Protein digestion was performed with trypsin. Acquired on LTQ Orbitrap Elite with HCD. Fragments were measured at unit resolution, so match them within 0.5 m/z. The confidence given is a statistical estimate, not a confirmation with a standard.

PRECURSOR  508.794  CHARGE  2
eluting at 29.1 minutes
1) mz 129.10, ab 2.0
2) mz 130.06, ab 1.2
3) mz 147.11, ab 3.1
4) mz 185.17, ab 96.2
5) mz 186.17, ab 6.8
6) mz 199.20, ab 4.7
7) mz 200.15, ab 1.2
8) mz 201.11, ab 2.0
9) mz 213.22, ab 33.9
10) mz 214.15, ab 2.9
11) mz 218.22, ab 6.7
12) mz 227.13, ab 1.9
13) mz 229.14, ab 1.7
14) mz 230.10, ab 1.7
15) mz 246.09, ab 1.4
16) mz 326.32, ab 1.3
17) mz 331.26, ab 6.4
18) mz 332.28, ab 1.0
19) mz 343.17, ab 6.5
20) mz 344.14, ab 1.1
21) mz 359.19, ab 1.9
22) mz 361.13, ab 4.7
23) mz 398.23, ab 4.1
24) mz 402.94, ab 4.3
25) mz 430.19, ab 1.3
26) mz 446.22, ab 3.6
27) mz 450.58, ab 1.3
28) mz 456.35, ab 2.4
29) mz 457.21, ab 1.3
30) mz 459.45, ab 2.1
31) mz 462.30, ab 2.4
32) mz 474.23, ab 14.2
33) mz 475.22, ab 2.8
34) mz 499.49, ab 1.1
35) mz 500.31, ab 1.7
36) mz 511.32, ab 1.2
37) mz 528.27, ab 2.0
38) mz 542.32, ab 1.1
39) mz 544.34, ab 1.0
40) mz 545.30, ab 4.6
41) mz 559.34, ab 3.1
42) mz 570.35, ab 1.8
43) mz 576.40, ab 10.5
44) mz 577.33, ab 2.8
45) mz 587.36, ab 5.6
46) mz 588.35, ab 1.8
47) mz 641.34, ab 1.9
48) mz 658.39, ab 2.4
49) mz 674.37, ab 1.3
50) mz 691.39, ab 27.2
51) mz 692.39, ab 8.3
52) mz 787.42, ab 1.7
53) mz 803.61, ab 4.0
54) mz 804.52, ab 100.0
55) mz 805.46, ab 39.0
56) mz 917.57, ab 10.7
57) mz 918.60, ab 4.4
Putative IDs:
1. VIIDNMIAK, secure
Modified residues: none
Molecular formula: C45H81N11O13S
Share of listed intensity explained: 78%
Cleavages seen: 8 of 8
Taxon: Ruminiclostridium cellulolyticum
Peaks accounted for: 147.11 [y1]; 218.22 [y2]; 331.26 [y3]; 462.30 [y4]; 576.40 [y5]; 691.39 [y6]; 804.52 [y7]; 402.94 [y7^2]; 917.57 [y8]; 459.45 [y8^2]; 213.22 [b2]; 129.10 [y1-H2O]; 559.34 [y5-NH3]; 185.17 [a2]; 658.39 [a6]; 577.33 [y5 isotope]; 692.39 [y6 isotope]; 805.46 [y7 isotope]; 918.60 [y8 isotope]